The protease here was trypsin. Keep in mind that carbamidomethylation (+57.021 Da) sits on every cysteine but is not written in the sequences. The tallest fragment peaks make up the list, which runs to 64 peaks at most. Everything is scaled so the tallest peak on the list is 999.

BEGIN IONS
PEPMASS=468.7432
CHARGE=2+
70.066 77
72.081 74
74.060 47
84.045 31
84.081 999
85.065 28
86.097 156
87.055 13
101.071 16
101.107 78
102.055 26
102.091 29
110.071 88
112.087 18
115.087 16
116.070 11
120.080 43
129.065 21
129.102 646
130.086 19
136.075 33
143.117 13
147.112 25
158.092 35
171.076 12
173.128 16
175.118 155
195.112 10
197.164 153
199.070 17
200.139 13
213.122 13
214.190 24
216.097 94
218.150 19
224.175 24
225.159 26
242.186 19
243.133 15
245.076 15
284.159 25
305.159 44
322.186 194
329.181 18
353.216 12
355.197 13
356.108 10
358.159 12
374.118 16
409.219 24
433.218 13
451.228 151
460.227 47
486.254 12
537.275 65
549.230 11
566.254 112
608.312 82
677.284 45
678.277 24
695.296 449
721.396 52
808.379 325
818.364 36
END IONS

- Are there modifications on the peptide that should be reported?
  No.

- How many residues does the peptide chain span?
  7 residues in total.

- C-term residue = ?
  Arginine, R.

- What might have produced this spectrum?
    KIEDEFR	99%

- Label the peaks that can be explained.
  - 84.081: Imm-K-17
- 695.296: y5
- 808.379: y6
- 322.186: y2
- 86.097: Imm-L/I
- 175.118: y1
- 451.228: y3
- 566.254: y4
- 101.107: a1
- 460.227: parent-17^2+
- 677.284: y5-18
- 305.159: y2-17
- 120.080: Imm-F
- 158.092: y1-17
- 84.045: Imm-E-18
- 225.159: b2-17
- 102.055: Imm-E
- 214.190: a2
- 224.175: b2-18
- 242.186: b2
- 112.087: Imm-R-17
- 374.118: EDE internal
- 245.076: ED internal
- 243.133: IE internal
- 433.218: y3-18
- 353.216: b3-18
- 486.254: b4
- 358.159: IED internal
- 549.230: y4-17
- 356.108: EDE-18 internal

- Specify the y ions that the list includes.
  y1, y2, y3, y4, y5 and y6.

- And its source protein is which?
  Mesencephalic astrocyte-derived neurotrophic factor homolog (AaeL_AAEL007286, Q172Q3, Aedes aegypti), residues 52 to 58.